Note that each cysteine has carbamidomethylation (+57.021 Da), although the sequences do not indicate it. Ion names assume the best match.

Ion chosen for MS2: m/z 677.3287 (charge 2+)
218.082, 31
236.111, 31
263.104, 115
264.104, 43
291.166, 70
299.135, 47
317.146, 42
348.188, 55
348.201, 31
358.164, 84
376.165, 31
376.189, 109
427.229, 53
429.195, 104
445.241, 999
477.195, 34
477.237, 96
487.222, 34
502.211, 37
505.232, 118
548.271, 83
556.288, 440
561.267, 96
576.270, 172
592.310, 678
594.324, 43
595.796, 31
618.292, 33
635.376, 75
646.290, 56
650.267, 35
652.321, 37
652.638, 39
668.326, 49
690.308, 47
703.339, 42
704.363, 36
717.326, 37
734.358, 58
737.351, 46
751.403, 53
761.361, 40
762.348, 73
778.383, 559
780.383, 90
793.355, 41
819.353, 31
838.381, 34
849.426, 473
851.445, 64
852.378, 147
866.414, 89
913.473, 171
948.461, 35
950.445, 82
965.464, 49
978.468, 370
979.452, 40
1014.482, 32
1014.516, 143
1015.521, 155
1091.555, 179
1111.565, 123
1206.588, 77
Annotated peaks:
m/z 291.166: y(3)
m/z 348.188: y(4)
m/z 445.241: y(5)
m/z 592.310: y(6)
m/z 778.383: y(7)
m/z 849.426: y(8)
m/z 978.468: y(9)
m/z 1091.555: y(10)
m/z 1206.588: y(11)
m/z 263.104: b(2)
m/z 376.189: b(3)
m/z 505.232: b(4)
m/z 576.270: b(5)
m/z 762.348: b(6)
m/z 427.229: y(5)-H2O
m/z 761.361: y(7)-NH3
m/z 487.222: b(4)-H2O
m/z 477.237: a(4)
m/z 548.271: a(5)
m/z 734.358: a(6)
m/z 668.326: precursor-H2O++
m/z 299.135: int PGSG
m/z 358.164: int DLE
Sequences that fit:
1. FDLEAWFPGSGK (0.99)
Elemental formula: C65H88N14O18; Calculated monoisotopic mass: 1352.6401 Da; Intensity explained: 62%; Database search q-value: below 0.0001; Precursor neutral mass: 1352.643 Da; Residues whose order the peaks leave open: S10-K12

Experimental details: The analysed material came from Adineta vaga. Sample conditions: material: whole animal soluble protein extract. For digestion, trypsin was used. Run on timsTOF Pro.